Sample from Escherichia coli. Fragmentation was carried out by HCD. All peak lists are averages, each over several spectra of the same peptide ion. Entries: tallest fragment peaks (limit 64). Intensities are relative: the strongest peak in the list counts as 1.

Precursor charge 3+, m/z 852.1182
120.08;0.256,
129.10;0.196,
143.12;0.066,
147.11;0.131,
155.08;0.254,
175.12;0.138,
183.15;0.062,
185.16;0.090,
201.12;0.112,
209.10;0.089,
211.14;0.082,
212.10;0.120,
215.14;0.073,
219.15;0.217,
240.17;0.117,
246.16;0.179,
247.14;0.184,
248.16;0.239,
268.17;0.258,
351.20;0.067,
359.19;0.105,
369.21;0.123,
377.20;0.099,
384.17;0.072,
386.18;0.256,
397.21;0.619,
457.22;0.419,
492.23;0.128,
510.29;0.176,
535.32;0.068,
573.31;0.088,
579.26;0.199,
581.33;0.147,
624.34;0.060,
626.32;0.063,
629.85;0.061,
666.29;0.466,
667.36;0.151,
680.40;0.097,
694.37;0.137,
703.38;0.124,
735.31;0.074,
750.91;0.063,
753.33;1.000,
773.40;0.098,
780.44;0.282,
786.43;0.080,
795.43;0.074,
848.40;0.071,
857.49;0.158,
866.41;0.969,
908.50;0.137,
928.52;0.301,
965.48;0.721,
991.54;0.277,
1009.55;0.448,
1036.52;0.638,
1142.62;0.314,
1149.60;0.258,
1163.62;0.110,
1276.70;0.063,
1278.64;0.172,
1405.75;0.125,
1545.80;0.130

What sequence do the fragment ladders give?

Given a precursor m/z of 852.1182 and a charge of 3+, the neutral mass equals 2553.333 Da.

Here is the y series, read from the C-terminus and starting from water plus a proton (19.018):
y1 147.11: +128.09 = K
y2 248.16: +101.05 = T
y3 377.20: +129.04 = E
y4 492.23: +115.03 = D
y5 579.26: +87.03 = S
y6 666.29: +87.03 = S
y7 753.33: +87.04 = S
y8 866.41: +113.08 = L/I
y9 965.48: +99.07 = V
y10 1036.52: +71.04 = A
y11 1149.60: +113.08 = L/I
y12 1278.64: +129.04 = E
y 1545.80: +267.16 = a gap, left open
Delta mass, final y ion to intact peptide (MH+): 1008.54 = a gap, left open

b series, N-terminal residue first, counted from a proton (1.007):
b 386.18: +385.17 = a gap, left open
b 457.22: +71.04 = A
b 667.36: +210.14 = a gap (could be L/I + P, in either order)
b 780.44: +113.08 = L/I
b 908.50: +128.06 = a gap (could be Q, or A + G, in either order)
b 1009.55: +101.05 = T
b 1163.62: +154.07 = a gap (could be G + P, in either order)
b 1276.70: +113.08 = L/I
b 1405.75: +129.05 = E

The steps fix {385.17}A{210.14}L{128.06}T{154.07}LELAVLSSSDETK, where a mass stands for residues that they leave open. I and L are not distinguished.

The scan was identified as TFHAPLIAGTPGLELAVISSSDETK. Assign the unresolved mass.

385.17: TFH, 385.175 by calculation
210.14: PL, 210.137 by calculation
128.06: AG, 128.059 by calculation
154.07: PG, 154.074 by calculation
Its calculated mass is 2553.333 Da, and the precursor gives 2553.333.

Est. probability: 0.99
Peaks accounted for: immonium F 120.08, y1-H2O 129.10, y1 147.11, int. PG 155.08, int. PL-CO 183.15, int. IS 201.12, int. HA 209.10, int. PL 211.14, y2 248.16, int. PGL 268.17, y3-H2O 359.19, int. TPGL 369.21, y3 377.20, b3 386.18, int. PGLE 397.21, b4 457.22, y4 492.23, int. PGLEL 510.29, b12-H2O^2+ 573.31, y5 579.26, int. PGLELA 581.33, b13-H2O^2+ 629.85, y6 666.29, b6 667.36, b14-H2O^2+ 694.37, b14^2+ 703.38, y7-H2O 735.31, b15-H2O^2+ 750.91, y7 753.33, y15^2+ 773.40, b7 780.44, b16-H2O^2+ 786.43, b16^2+ 795.43, y8-H2O 848.40, y8 866.41, b9 908.50, y9 965.48, b10-H2O 991.54, b10 1009.55, y10 1036.52, y11 1149.60, b12 1163.62, b13 1276.70, y12 1278.64, b14 1405.75, y15 1545.80